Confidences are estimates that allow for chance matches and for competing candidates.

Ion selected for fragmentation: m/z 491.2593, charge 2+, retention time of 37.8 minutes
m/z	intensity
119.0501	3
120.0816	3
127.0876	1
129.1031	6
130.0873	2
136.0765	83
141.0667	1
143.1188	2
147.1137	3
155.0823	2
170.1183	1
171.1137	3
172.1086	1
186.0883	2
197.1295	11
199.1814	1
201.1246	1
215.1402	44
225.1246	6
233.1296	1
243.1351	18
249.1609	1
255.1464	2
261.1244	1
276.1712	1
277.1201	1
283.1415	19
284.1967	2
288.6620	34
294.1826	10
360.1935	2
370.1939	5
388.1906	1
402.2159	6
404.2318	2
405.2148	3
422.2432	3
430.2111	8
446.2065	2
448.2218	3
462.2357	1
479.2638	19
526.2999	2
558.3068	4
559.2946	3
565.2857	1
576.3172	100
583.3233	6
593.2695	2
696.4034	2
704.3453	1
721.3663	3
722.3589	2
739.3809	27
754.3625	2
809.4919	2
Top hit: ELYPGQFK [almost certain, 99%]
Precursor mass error: +7.4 ppm
Bonds covered: 6 of 7
Neutral mass: 980.504 Da
Order not fixed by the main ion series: E1-L2
Peak labels:
- y1, 147.1137
- y2, 294.1826
- y3, 422.2432
- y4, 479.2638
- y5, 576.3172
- y5^2+, 288.6620
- y6, 739.3809
- y6^2+, 370.1939
- b2, 243.1351
- y1-H2O, 129.1031
- y1-NH3, 130.0873
- y2-H2O, 276.1712
- y3-H2O, 404.2318
- y3-NH3, 405.2148
- y4-NH3, 462.2357
- y5-NH3, 559.2946
- y6-NH3, 722.3589
- b2-H2O, 225.1246
- b3-H2O, 388.1906
- a2, 215.1402
- internal PG-CO, 127.0876
- internal PG, 155.0823
- internal GQ, 186.0883
- internal YP-CO, 233.1296
- internal YP, 261.1244
- internal PGQ, 283.1415
- internal PGQF, 430.2111
- internal YPGQ, 446.2065
- imm F, 120.0816
- imm Y, 136.0765

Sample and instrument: Organism(s): Homo sapiens. Proteins were cut into peptides with trypsin. Fragmented by HCD.